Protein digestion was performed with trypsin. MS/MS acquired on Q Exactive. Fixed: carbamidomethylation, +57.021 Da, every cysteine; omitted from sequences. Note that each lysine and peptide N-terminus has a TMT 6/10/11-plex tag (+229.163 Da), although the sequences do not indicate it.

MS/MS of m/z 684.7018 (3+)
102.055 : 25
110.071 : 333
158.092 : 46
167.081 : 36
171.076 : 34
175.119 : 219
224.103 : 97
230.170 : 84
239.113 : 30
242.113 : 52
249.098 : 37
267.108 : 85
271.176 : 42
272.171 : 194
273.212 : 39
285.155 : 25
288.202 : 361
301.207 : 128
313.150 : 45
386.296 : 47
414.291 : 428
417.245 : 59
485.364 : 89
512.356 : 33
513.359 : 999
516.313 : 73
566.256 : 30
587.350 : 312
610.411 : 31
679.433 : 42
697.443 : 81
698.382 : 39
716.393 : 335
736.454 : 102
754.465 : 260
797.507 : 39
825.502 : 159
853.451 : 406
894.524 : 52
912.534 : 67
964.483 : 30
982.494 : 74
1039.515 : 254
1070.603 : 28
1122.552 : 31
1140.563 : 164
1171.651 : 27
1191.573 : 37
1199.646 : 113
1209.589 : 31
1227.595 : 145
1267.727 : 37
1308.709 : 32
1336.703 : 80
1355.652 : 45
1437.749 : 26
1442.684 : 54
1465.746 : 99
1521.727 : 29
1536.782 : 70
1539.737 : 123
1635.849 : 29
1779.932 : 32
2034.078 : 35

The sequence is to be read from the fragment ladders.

The precursor, m/z 684.7018 with charge state 3+, has neutral mass 2051.084 Da.

y ladder from the C-terminus, baseline water + proton = 19.018:
y1 175.119: +156.101 = R
y2 288.202: +113.083 = L/I
y3 417.245: +129.043 = E
y4 516.313: +99.068 = V
y5 587.350: +71.037 = A
y6 716.393: +129.043 = E
y7 853.451: +137.058 = H
y8 982.494: +129.043 = E
y9 1039.515: +57.021 = G
y10 1140.563: +101.048 = T
y11 1227.595: +87.032 = S
y ion 1355.652: +128.057 = a gap, perhaps Q, or A + G
y ion 1442.684: +87.032 = S
y ion 1539.737: +97.053 = P
From the final y ion to the full peptide (MH+): 512.35 = a stretch that the mass alone does not identify

Start at 1.007 (a proton) and follow the b series from the N-terminus:
b1 301.207: +300.200 = A with the terminal +229.16
b2 414.291: +113.084 = L/I
b3 513.359: +99.068 = V
b4 610.411: +97.052 = P
b5 697.443: +87.032 = S
b6 754.465: +57.022 = G
b7 825.502: +71.037 = A
b8 912.534: +87.032 = S
b10 1070.603: +158.069 = a gap, perhaps A + S, or G + T
b11 1199.646: +129.043 = E
b12 1336.703: +137.057 = H
b13 1465.746: +129.043 = E
b14 1536.782: +71.036 = A
b15 1635.849: +99.067 = V
Final b -> MH+ less water: 398.23 = a stretch that the mass alone does not identify

Result: ALVPSGASTGEHEAVELR, 2051.085 Da (calculated). The masses do not tell L from I, so that choice is not read from the ladders.

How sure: 99%
Marked peaks:
mz,ion
102.055,E immonium
110.071,H immonium
158.092,y1-NH3+
175.119,y1+
224.103,internal PSG-H2O
230.170,whole tag
239.113,internal EH-CO
242.113,internal PSG
249.098,internal EH-H2O
267.108,internal EH
271.176,y2-NH3+
273.212,a1+
288.202,y2+
301.207,b1+
313.150,internal PSGA
386.296,a2+
414.291,b2+
417.245,y3+
485.364,a3+
513.359,b3+
516.313,y4+
587.350,y5+
610.411,b4+
679.433,b5-H2O+
697.443,b5+
698.382,y6-H2O+
716.393,y6+
736.454,b6-H2O+
754.465,b6+
797.507,a7+
825.502,b7+
853.451,y7+
894.524,b8-H2O+
912.534,b8+
964.483,y8-H2O+
982.494,y8+
1039.515,y9+
1070.603,b10+
1122.552,y10-H2O+
1140.563,y10+
1171.651,a11+
1199.646,b11+
1209.589,y11-H2O+
1227.595,y11+
1308.709,a12+
1336.703,b12+
1355.652,y13+
1437.749,a13+
1442.684,y14+
1465.746,b13+
1521.727,y15-H2O+
1536.782,b14+
1539.737,y15+
1635.849,b15+